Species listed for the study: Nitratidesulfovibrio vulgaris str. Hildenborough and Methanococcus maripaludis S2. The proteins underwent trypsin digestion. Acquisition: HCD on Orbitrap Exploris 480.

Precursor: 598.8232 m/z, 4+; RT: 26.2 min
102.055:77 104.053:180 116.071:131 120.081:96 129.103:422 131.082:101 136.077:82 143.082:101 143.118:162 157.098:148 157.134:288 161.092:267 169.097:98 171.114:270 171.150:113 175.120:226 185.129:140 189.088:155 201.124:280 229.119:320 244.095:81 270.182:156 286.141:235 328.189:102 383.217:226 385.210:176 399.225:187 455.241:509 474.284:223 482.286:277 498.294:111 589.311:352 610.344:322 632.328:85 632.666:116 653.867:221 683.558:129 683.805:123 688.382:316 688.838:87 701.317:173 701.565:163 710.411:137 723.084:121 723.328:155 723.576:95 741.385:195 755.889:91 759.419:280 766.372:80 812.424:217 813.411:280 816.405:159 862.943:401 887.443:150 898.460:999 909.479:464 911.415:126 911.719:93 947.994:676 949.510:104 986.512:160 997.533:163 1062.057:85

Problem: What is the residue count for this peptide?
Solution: It contains 22 residues.

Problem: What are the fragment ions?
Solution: 175.120 -> y1 +R, 383.217 -> y3 +AH, 482.286 -> y4 +V, 610.344 -> y5 +Q, 741.385 -> y6 +M, 812.424 -> y7 +A, 909.479 -> y8 +P, 455.241 -> y8^2, 755.889 -> y13^2, 813.411 -> y14^2 +D, 862.943 -> y15^2 +V, 898.460 -> y16^2 +A, 947.994 -> y17^2 +V, 632.328 -> y17^3, 997.533 -> y18^2 +V, 1062.057 -> y19^2 +E, 171.114 -> b2 +LG, 270.182 -> b3 +V, 399.225 -> b4 +E, 498.294 -> b5 +V, 143.118 -> a2, 129.103 -> int(GV-CO), 157.098 -> int(GV), 169.097 -> int(AP), 201.124 -> int(VE-CO), 229.119 -> int(VE), 286.141 -> int(GVE), 328.189 -> int(VEV), 385.210 -> int(GVEV), 102.055 -> immonium E, 104.053 -> immonium M, 136.077 -> immonium Y, 632.666 -> y17^3 isotope

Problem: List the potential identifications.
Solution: LGVEVVAVDRYPNAPAMQVAHR 99%

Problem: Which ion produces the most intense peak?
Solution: At m/z 898.460: y16^2, corresponding to the last 16 residues (AVDRYPNAPAMQVAHR), charge 2+.